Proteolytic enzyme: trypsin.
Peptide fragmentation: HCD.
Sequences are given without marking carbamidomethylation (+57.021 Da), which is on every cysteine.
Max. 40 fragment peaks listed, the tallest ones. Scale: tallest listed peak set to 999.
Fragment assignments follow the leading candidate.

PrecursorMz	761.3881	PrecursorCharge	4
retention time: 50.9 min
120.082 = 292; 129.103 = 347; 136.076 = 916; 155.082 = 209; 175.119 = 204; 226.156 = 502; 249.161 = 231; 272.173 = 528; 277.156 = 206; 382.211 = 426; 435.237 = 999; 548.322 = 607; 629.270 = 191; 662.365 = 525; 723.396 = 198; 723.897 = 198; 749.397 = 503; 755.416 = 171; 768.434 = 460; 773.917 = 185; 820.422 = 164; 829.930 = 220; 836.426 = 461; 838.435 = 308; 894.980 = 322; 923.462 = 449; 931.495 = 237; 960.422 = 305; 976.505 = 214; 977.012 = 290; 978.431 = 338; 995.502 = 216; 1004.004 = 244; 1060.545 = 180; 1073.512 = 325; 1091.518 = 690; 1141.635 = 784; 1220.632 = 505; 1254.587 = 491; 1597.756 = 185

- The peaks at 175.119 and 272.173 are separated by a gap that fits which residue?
  Subtraction gives 97.054, which matches the residue mass of proline (P) (97.053).

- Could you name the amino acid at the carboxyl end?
  Arginine, written R.

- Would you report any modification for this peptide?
  The answer is no.

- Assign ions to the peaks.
  y1 (175.119), y2 (272.173), y3 (435.237), y4 (548.322), y5 (662.365), y6 (749.397), y7 (836.426), y8 (923.462), y11 (1220.632), y13++ (723.396), y14++ (773.917), y15++ (838.435), y16++ (894.980), y17++ (976.505), b6 (629.270), b9 (978.431), b10 (1091.518), b11 (1254.587), b14 (1597.756), b18++ (1004.004), b19++ (1060.545), y15-NH3++ (829.930), b9-H2O (960.422), b10-H2O (1073.512), internal PK (226.156), internal LY-CO (249.161), internal LY (277.156), Imm-F (120.082), Imm-Y (136.076), y13++ iso1 (723.897), y17++ iso1 (977.012)

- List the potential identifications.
    GETGHFTFTLYLETPKPSISSSNLYPR	secure, 99%